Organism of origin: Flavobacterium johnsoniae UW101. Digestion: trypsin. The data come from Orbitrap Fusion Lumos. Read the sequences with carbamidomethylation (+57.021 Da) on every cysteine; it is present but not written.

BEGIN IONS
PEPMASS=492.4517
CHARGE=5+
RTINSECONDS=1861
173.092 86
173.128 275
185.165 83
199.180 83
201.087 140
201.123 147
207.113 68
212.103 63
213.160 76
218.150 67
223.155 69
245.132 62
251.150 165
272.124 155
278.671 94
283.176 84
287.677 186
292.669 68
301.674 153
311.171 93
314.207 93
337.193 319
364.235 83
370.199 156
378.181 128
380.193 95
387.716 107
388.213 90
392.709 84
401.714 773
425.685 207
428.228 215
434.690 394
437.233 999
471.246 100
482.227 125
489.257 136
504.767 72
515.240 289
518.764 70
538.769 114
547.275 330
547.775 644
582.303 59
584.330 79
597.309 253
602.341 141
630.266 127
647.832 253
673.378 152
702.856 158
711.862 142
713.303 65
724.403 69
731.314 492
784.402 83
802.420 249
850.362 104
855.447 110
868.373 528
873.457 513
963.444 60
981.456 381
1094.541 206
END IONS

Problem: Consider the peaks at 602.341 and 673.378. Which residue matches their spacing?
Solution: gap=71.037; residue=alanine (A); residue mass=71.037

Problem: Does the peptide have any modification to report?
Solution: Negative.

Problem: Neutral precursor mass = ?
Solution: Mass (neutral) 2457.222 Da, computed as (m/z − 1.00728) × 5.

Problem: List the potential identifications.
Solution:
#1 HIHTLAEAYGATVILHTDHCAK (confidence 0.99)

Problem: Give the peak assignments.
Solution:
mz,ion
173.092,AT internal
185.165,VI-CO internal
201.087,AE internal
201.123,y2-NH3
213.160,VI internal
218.150,y2
223.155,a2
245.132,b4++
251.150,b2
272.124,AEA internal
292.669,b5-H2O++
301.674,b5++
314.207,TVI internal
337.193,b6++
364.235,ILH internal
370.199,b3-H2O
378.181,y3
388.213,b3
392.709,b7-H2O++
401.714,b7++
425.685,y7-H2O++
428.228,b8-H2O++
434.690,y7++
437.233,b8++
471.246,b4-H2O
482.227,y8-H2O++
489.257,b4
515.240,y4
518.764,b9++
538.769,y9-H2O++
547.275,b10++
547.775,y9++
584.330,b5-H2O
597.309,y10++
602.341,b5
630.266,y5
647.832,y11++
673.378,b6
702.856,y13-H2O++
711.862,y13++
713.303,y6-H2O
731.314,y6
802.420,b7
850.362,y7-H2O
855.447,b8-H2O
868.373,y7
873.457,b8
963.444,y8-H2O
981.456,y8
1094.541,y9

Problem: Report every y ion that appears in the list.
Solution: y2, y3, y4, y5, y6, y7, y8, y9, y10, y11 and y13.